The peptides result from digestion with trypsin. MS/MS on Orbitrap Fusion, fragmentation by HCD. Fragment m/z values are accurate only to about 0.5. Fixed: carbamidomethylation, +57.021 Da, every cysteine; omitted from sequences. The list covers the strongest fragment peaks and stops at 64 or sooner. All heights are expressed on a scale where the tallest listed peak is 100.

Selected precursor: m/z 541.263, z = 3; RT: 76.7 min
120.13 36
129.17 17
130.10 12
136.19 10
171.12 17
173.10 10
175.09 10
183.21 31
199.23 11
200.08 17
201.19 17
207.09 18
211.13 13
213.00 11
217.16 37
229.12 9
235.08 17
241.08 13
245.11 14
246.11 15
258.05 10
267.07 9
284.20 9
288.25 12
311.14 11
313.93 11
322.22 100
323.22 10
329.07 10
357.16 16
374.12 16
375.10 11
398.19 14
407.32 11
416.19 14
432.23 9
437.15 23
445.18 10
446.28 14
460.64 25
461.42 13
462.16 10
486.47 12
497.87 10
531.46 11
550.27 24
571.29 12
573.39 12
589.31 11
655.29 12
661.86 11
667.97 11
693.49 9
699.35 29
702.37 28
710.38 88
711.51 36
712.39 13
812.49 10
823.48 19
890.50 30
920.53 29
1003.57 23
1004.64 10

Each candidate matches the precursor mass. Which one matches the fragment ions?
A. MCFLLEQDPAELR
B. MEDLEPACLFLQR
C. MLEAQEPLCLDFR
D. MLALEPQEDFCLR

MLEAQEPLCLDFR (C). Matching the b and y ions to the spectrum gives 3 for A, 3 for B, 14 for C and 5 for D.

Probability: 0.99
Interpreted peaks: y2 (322.22) | y5 (710.38) | a2 (217.16) | immonium F (120.13) | y5 iso1 (711.51) | y7 (920.53) | b6 (702.37) | y4 (550.27) | y3 (437.15) | y6 (823.48) | b3 (374.12) | b2 (245.11) | b5 (573.39) | y9^2 (589.31) | b4 (445.18) | y1 (175.09)